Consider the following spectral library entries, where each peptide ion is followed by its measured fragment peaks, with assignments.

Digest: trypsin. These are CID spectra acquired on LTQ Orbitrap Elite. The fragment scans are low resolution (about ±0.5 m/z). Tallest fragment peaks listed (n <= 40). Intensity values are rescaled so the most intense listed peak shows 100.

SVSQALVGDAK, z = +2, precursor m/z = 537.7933
'159.0': 10.5 "a2"; '187.1': 9.2 "b2"; '218.2': 8.3 "y2"; '333.2': 7.8 "y3";
'390.2': 42.6 "y4"; '418.3': 5.8; '436.1': 13.1; '438.4': 6.8;
'444.7': 56.3 "y9^2"; '451.4': 5.5; '455.2': 9.1 "b5-H2O"; '456.3': 5.0;
'473.4': 11.2 "b5"; '480.9': 5.4; '489.2': 23.4 "y5"; '504.4': 7.7;
'505.3': 6.2; '515.4': 8.2; '519.5': 15.7; '520.3': 16.7;
'525.5': 9.7; '528.6': 100.0 "prec-H2O^2"; '529.3': 6.0; '568.2': 13.2;
'586.4': 8.0 "b6"; '602.4': 35.1 "y6"; '667.5': 13.5 "b7-H2O"; '673.4': 36.6 "y7";
'685.4': 11.6 "b7"; '692.2': 17.0; '713.7': 5.6; '720.3': 5.0;
'742.5': 7.3 "b8"; '786.6': 5.0; '801.6': 8.9 "y8"; '857.5': 6.6 "b9";
'861.5': 8.4; '871.5': 5.2 "y9-NH3"; '888.5': 94.1 "y9"; '889.5': 5.9 "y9 M+1"
Probability correct: 99%

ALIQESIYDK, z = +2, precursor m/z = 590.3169
'185.1': 9.8 "b2"; '242.1': 7.8; '262.1': 6.5 "y2"; '298.2': 6.8 "b3";
'425.2': 21.4 "y3"; '426.3': 9.3 "b4"; '468.3': 12.4; '469.4': 9.6;
'475.3': 5.4; '489.7': 17.6; '498.3': 100.0 "y8^2"; '509.3': 6.3;
'533.5': 6.1; '538.3': 9.1 "y4"; '539.4': 5.7; '540.5': 7.6;
'554.6': 8.8; '555.3': 15.1 "b5"; '557.7': 7.6; '567.6': 6.8;
'568.5': 7.2; '572.5': 17.3; '573.5': 7.2; '575.5': 6.1;
'578.1': 10.4; '581.0': 54.7 "prec-H2O^2"; '625.3': 35.8 "y5"; '692.5': 7.3;
'710.5': 6.9; '711.5': 7.9; '721.5': 8.9; '736.6': 6.1;
'737.6': 10.2 "b7-H2O"; '754.4': 52.7 "y6"; '755.4': 8.2; '865.5': 7.2 "y7-NH3";
'882.5': 92.4 "y7"; '918.6': 7.9 "b8"; '995.5': 52.8 "y8"; '1033.7': 5.5 "b9"
Probability correct: 99%

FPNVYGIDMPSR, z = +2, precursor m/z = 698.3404
'311.2': 9.3; '359.2': 15.0 "y3 or b3"; '430.3': 18.3 "a4"; '458.2': 17.5 "b4";
'490.3': 47.0 "y4"; '553.4': 7.9; '569.3': 14.8; '592.3': 9.6;
'593.4': 9.1; '605.4': 38.5 "y5"; '621.3': 13.8 "b5"; '624.9': 35.8 "y11^2";
'634.4': 8.9; '676.5': 9.5; '677.5': 7.5; '680.2': 30.3;
'681.1': 12.5; '685.9': 11.7; '689.1': 29.3; '690.0': 12.9;
'718.5': 9.3 "y6"; '727.5': 8.7; '738.7': 7.8; '775.4': 56.4 "y7";
'776.4': 9.6 "y7 M+1"; '786.6': 18.8; '791.5': 8.2 "b7"; '843.6': 25.5;
'849.5': 7.4; '851.5': 9.4; '906.5': 22.7 "b8"; '914.7': 7.7;
'938.5': 100.0 "y8"; '939.5': 18.8 "y8 M+1"; '956.4': 7.7; '971.6': 27.7;
'1014.6': 8.6; '1037.6': 16.7 "y9"; '1070.7': 11.7; '1151.7': 20.8 "y10"
Probability correct: 99%

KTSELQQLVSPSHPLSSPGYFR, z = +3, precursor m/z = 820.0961
'512.4': 8.6 "y9^2"; '572.1': 8.3; '580.7': 10.8; '639.4': 18.5 "y5";
'673.0': 25.9 "y12^2"; '704.5': 12.4; '709.1': 15.6; '709.9': 7.8;
'716.5': 44.7 "y13^2"; '718.4': 10.6 "b13^2"; '719.2': 9.2; '756.6': 7.9;
'766.6': 10.7; '779.6': 9.1; '780.5': 9.6; '798.4': 22.8 "b7-NH3";
'801.7': 10.2; '802.5': 21.6; '805.9': 7.5; '808.5': 22.6;
'811.0': 7.8; '813.5': 8.1 "y7"; '860.4': 8.6; '877.8': 8.9;
'886.6': 9.1 "y16^2"; '926.5': 7.8 "y8"; '950.5': 7.8; '1007.2': 10.8 "y18^2";
'1023.5': 100.0 "y9"; '1024.5': 47.0 "y9 M+1"; '1027.5': 22.7 "b9"; '1028.7': 8.7 "b9 M+1";
'1056.7': 9.0; '1114.8': 27.5; '1115.6': 15.3; '1116.2': 14.3;
'1156.7': 8.1 "y21-H2O^2"; '1165.7': 28.7 "y21^2"; '1166.6': 13.7; '1344.7': 8.4 "y12"
Probability correct: 99%